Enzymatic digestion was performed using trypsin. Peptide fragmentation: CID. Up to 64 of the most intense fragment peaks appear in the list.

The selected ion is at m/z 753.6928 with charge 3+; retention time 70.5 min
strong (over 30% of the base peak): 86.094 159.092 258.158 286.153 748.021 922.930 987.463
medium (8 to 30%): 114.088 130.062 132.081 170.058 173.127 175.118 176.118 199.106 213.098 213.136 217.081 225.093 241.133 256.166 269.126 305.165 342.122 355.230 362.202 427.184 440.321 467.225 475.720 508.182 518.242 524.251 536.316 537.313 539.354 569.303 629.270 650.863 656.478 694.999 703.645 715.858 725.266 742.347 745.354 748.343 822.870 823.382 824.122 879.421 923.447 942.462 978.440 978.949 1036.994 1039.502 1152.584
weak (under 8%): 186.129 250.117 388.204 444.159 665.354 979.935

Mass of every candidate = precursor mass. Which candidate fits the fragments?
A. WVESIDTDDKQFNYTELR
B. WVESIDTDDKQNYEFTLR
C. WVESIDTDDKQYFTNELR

Chosen: B (WVESIDTDDKQNYEFTLR). Matched b and y ion counts: 8 for A, 10 for B and 8 for C.

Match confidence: 0.99
Annotation: {"immonium L/I": 86.094, "immonium W": 159.092, "y1": 175.118, "internal ES": 217.081, "a2": 258.158, "b2": 286.153, "internal FTL": 362.202, "y4": 536.316, "y5": 665.354, "prec-NH3+++": 748.021, "y13++": 822.870, "y14++": 879.421, "y15++": 922.930, "y7": 942.462, "y16-H2O++": 978.440, "y16-NH3++": 978.949, "y16++": 987.463, "y17++": 1036.994}